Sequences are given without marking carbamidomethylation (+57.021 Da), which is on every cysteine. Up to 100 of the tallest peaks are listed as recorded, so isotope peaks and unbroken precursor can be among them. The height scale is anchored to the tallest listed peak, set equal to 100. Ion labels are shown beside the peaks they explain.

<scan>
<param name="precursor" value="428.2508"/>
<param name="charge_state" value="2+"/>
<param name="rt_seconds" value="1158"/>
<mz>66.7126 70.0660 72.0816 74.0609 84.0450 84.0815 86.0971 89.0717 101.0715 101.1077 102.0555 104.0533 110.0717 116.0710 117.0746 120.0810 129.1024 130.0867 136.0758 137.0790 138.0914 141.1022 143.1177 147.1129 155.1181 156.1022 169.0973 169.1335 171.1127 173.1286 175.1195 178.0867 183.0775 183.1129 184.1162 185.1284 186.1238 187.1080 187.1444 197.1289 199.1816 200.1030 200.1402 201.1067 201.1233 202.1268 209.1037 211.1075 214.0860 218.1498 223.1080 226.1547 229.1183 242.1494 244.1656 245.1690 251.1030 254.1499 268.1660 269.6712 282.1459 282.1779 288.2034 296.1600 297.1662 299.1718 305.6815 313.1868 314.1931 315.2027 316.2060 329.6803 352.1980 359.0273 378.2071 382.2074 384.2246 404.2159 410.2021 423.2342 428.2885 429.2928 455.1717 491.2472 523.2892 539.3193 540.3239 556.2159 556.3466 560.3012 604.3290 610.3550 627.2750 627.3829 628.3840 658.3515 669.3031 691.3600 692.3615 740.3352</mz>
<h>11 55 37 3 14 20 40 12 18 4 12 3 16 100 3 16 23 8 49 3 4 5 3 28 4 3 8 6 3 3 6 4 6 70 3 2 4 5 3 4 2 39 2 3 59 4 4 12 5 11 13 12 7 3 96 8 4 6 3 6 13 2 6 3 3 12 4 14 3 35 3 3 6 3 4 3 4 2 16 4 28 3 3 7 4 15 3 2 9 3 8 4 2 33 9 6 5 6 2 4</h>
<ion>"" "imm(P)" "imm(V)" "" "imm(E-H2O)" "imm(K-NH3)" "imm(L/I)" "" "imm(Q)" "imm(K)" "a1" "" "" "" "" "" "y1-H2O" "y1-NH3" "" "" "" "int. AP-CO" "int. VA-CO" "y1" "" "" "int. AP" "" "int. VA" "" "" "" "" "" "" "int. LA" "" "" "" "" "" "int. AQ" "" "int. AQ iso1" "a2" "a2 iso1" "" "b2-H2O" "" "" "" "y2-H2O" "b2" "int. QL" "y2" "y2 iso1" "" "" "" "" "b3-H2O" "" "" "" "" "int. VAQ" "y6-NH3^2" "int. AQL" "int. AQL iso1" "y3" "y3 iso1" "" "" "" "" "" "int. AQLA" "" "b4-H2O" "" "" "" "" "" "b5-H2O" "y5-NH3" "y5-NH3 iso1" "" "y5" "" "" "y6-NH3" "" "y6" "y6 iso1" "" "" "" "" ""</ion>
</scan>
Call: EVAQLAPK
Posterior probability: 99%
Modifications: none
Molecular formula: C38H66N10O12
Error: +1.0 ppm
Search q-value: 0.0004
From protein: YicC family protein (MXAN_4706, Q1D3A5)
Residues: 172-179
Organism: Myxococcus xanthus
Measured neutral mass: 854.487 Da
Order taken from the database: E1-V2, Q4-L5

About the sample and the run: The sample under study is from Myxococcus xanthus DK 1622. Recorded for this sample: strain: DK1622 derivative. Proteins were digested with trypsin. Acquired on Q Exactive.